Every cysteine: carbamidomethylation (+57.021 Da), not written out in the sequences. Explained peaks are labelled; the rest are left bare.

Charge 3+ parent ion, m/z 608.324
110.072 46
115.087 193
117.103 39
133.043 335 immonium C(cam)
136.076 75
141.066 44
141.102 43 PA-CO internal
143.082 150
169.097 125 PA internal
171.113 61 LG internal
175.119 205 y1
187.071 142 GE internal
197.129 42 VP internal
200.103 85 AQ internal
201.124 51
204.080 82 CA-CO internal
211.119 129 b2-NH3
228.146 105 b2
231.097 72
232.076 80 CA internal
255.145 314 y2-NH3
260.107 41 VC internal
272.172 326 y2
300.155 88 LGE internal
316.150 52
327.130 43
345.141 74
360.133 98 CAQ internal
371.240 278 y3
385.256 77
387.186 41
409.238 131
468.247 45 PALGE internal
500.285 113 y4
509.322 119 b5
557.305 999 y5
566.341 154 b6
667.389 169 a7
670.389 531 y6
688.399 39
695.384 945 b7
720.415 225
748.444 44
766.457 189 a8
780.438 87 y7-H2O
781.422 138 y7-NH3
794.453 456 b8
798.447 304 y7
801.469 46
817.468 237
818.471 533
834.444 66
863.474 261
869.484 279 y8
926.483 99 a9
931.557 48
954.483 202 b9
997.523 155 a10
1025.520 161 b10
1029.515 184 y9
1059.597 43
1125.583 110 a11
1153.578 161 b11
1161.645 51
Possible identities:
1. ARPALGEVCAQLGEVPR (99%)
Modified residues: only the fixed ones | Formula: C77H131N25O24S | Calculated mass: 1821.9520 Da | Explained intensity: 75% | Observed mass: 1821.950 Da | Order not shown by the fragments: A1-R2, P3-L5

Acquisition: Species in the dataset: Spodoptera frugiperda and Trichoplusia ni. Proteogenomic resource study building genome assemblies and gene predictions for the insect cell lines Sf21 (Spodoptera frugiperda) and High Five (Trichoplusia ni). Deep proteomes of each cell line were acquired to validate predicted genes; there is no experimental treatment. Recorded for this sample: strain: Sf21; material: cells; extract: tryptic peptides, high pH reversed-phase prefractionated; method: MaxQuant Andromeda peak list, HCD FTMS. The proteins underwent trypsin digestion. Charge deconvolution was applied to those fragments whose charge was readable.